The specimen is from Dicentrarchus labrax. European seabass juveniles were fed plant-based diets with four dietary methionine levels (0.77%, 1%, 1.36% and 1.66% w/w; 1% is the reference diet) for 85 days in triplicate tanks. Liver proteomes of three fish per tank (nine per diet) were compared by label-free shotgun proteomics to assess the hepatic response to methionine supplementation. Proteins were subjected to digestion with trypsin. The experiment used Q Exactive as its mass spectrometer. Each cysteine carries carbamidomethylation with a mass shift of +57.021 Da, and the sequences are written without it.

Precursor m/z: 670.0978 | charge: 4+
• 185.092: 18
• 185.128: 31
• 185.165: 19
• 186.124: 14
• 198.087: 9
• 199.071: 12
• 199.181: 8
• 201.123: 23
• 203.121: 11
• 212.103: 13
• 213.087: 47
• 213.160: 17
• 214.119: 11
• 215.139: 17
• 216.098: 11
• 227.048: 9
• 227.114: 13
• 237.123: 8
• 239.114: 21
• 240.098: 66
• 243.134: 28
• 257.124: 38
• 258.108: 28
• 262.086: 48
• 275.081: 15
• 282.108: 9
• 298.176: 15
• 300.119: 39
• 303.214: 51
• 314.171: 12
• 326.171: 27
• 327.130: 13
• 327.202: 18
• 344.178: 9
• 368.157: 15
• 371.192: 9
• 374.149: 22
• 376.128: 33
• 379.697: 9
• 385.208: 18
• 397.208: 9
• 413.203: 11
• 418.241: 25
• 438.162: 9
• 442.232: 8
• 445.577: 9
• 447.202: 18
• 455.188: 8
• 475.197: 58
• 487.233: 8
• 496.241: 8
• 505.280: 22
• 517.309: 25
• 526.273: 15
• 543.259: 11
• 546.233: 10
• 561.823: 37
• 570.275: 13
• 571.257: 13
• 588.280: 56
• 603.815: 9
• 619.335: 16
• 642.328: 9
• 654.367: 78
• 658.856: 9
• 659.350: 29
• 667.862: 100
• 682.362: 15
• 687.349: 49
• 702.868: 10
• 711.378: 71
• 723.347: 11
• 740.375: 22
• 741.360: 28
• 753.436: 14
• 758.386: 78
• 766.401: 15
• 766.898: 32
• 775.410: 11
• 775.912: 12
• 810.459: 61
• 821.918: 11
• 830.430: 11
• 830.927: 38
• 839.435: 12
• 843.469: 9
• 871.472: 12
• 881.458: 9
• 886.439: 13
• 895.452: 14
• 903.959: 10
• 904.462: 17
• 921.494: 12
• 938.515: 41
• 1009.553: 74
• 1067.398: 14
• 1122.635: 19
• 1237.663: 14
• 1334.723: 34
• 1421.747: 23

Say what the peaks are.
303.214 -> y_2+; 418.241 -> y_3+; 517.309 -> y_4+; 654.367 -> y_5+; 753.436 -> y_6+; 810.459 -> y_7+; 938.515 -> y_8+; 1009.553 -> y_9+; 505.280 -> y_9++; 1122.635 -> y_10+; 561.823 -> y_10++; 1237.663 -> y_11+; 619.335 -> y_11++; 1334.723 -> y_12+; 667.862 -> y_12++; 445.577 -> y_12+++; 1421.747 -> y_13+; 711.378 -> y_13++; 775.410 -> y_14++; 839.435 -> y_15++; 903.959 -> y_16++; 262.086 -> b_2+; 376.128 -> b_3+; 475.197 -> b_4+; 588.280 -> b_5+; 687.349 -> b_6+; 758.386 -> b_7+; 871.472 -> b_8+; 921.494 -> y_8-NH3+; 658.856 -> y_12-H2O++; 659.350 -> y_12-NH3++; 702.868 -> y_13-NH3++; 766.401 -> y_14-H2O++; 766.898 -> y_14-NH3++; 830.430 -> y_15-H2O++; 830.927 -> y_15-NH3++; 895.452 -> y_16-NH3++; 570.275 -> b_5-H2O+; 571.257 -> b_5-NH3+; 740.375 -> b_7-H2O+; 741.360 -> b_7-NH3+; 447.202 -> a_4+; 185.092 -> int. SP; 185.128 -> int. AL; 185.165 -> int. VL-CO; 186.124 -> int. NV-CO; 198.087 -> int. QS-H2O; 213.087 -> int. PD; 213.160 -> int. VL; 214.119 -> int. NV; 215.139 -> int. LE-CO; 216.098 -> int. QS; 240.098 -> int. EQ-H2O; 243.134 -> int. LE; 257.124 -> int. QQ; 258.108 -> int. EQ; 275.081 -> int. CN; 282.108 -> int. SPD-H2O; 300.119 -> int. SPD; 314.171 -> int. ALE; 326.171 -> int. PDI; 327.202 -> int. NVL; 371.192 -> int. LEQ; 374.149 -> int. CNV; 397.208 -> int. PDIA; 413.203 -> int. SPDI; 442.232 -> int. ALEQ; 487.233 -> int. CNVL; 775.912 -> y_14++ isotope; 904.462 -> y_16++ isotope

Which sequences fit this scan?
TCNVLVALEQQSPDIAQGVHVDRK
Match confidence: confident

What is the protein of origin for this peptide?
S-adenosylmethionine synthase (mat1a, A0A8C4D966), residues 96 to 119.

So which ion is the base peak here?
m/z 667.862 represents y_12++, namely the last 12 residues (PDIAQGVHVDRK), charge 2+.

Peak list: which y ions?
y2, y3, y4, y5, y6, y7, y8, y9, y10, y11, y12, y13, y14, y15 and y16.

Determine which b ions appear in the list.
b2, b3, b4, b5, b6, b7 and b8.